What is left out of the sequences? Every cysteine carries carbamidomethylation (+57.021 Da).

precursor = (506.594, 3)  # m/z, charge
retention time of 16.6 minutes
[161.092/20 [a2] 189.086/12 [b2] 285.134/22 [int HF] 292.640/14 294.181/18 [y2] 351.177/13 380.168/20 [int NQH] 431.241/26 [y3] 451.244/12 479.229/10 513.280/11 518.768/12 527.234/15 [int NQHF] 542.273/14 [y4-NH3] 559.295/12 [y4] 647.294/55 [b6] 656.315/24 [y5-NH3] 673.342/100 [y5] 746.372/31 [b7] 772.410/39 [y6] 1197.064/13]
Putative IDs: {"TSKESNVVNQHFK": "99%"}
Calculated mass: 1516.7634 Da
Bonds covered: 7 of 12
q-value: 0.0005
Measured neutral mass: 1516.760 Da

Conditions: Recorded for this sample: organism: Plasmodium falciparum. Proteolysis was carried out with trypsin. Fragmentation: HCD.